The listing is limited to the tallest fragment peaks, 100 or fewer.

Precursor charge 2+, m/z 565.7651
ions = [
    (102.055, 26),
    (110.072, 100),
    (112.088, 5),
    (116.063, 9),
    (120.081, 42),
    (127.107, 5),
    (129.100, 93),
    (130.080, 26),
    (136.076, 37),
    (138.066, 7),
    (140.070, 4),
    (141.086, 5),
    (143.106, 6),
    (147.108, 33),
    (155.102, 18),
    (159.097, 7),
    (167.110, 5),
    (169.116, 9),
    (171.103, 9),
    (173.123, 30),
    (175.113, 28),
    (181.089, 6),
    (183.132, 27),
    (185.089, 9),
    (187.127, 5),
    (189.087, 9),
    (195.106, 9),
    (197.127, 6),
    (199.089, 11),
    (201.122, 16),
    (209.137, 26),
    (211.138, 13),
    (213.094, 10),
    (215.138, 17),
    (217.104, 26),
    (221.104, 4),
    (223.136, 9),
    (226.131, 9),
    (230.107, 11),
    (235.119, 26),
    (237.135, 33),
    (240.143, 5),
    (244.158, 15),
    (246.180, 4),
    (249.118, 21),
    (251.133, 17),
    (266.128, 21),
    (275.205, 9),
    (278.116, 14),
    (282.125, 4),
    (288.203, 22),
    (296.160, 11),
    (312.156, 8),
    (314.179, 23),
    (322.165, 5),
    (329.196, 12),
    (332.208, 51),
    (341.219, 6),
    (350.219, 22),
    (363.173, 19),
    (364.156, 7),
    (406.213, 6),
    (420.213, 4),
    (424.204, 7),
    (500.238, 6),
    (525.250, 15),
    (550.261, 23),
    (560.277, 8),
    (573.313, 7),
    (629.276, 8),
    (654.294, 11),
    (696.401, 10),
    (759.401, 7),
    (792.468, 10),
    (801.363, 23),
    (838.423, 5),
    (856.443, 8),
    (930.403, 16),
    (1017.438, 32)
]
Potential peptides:
1. LSEFETC(+45.99)KK | 90%
Mods: methylthio (MMTS) blocking on C7
Calculated monoisotopic mass: 1129.5148 Da
Precursor error: +0.8 ppm
Cleavages seen: 7 of 8
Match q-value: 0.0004
Neutral mass: 1129.516 Da
Residues the ladder does not order: none
Interpreted peaks: 102.055 imm. E, 120.081 imm. F, 201.122 b2, 275.205 y2, 312.156 b3-H2O, 424.204 y3, 525.250 y4, 654.294 y5, 801.363 y6, 930.403 y7, 1017.438 y8

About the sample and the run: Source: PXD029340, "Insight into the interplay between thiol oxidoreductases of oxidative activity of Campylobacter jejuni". The sample derives from Campylobacter jejuni subsp. jejuni 81116. Conditions of this sample: strain: 81116; genome: CP000814; material: cells; extract: periplasmic proteins (osmotic shock, TCA precipitation); medium: BHI with 5% fetal bovine serum; time: 16-18 h; setting: microaerobic, 37 °C. Protease: trypsin. Spectra from Q Exactive.